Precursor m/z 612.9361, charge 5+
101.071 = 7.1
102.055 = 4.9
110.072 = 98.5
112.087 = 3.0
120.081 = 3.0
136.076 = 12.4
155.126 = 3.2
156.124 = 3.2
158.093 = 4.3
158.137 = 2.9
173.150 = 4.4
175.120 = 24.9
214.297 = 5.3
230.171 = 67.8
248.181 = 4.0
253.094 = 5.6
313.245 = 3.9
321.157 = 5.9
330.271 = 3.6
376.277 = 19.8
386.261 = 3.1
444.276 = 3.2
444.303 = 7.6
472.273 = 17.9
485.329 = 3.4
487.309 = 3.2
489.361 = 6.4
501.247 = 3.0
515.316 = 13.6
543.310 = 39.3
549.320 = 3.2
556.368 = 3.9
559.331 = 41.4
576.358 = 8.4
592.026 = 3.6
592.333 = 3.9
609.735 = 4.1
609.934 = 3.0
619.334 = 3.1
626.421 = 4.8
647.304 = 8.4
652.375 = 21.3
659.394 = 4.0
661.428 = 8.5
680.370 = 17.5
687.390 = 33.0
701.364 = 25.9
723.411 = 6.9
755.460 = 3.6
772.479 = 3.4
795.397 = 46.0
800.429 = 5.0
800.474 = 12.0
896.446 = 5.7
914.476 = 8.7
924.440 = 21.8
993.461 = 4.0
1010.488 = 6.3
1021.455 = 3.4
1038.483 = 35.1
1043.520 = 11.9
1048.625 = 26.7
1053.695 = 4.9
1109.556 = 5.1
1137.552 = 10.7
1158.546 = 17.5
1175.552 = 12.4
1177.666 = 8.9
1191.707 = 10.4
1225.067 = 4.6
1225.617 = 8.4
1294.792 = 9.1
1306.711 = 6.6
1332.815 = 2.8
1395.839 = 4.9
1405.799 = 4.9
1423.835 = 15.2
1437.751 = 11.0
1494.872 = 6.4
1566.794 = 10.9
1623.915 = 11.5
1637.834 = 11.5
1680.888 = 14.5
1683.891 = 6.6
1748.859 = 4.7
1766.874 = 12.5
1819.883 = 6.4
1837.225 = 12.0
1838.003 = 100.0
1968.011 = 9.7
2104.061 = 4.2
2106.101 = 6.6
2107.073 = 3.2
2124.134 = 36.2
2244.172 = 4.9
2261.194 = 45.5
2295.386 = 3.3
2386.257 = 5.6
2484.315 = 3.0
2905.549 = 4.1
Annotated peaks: 376.277 y1; 489.361 y2; 626.421 y3; 755.460 y4; 1048.625 y6; 1177.666 y7; 1306.711 y8; 1437.751 y9; 1566.794 y10; 1637.834 y11; 1766.874 y12; 2124.134 y13; 2261.194 y14; 444.303 b2; 559.331 b3; 687.390 b4; 800.474 b5; 1294.792 b7; 1423.835 b8; 1494.872 b9; 1623.915 b10; 1748.859 y12-H2O; 2244.172 y14-NH3; 2484.315 y16-H2O; 659.394 a4; 772.479 a5; 1395.839 a8; 101.071 Imm-Q; 102.055 Imm-E; 110.072 Imm-H; 112.087 Imm-R-NH3; 230.171 cleaved tag
Putative IDs: {"[TMT6plex]-TIDQIHK[TMT6plex]EAEMEEHREHIK[TMT6plex]": 0.99}
Modifications: a TMT 6/10/11-plex tag on the N-terminus, a TMT 6/10/11-plex tag on K7 and a TMT 6/10/11-plex tag on K19
Molecular formula: C124[13C]12H221N34[15N]3O40S
Precursor error: +0.3 ppm
Explained intensity: 44%
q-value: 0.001
From protein: Eukaryotic translation initiation factor 4 gamma 1 (EIF4G1, Q04637)
Residues: 1001-1019
Precursor neutral mass: 3059.644 Da

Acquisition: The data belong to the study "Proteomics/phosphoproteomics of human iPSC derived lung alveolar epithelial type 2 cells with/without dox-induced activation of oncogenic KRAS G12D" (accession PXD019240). Source organism: Homo sapiens. Sample details: strain: iPSC line with NKX2-1 GFP and SFTPC tdTomato reporters; material: iPSC-derived alveolar epithelial type 2 cells; genotype: doxycycline-inducible KRAS G12D in AAVS1; extract: whole proteome; tmt mix: doxycycline vs vehicle. Digestion was done with trypsin. Acquisition was done on Q Exactive HF-X. Charge deconvolution was applied to those fragments whose charge was readable.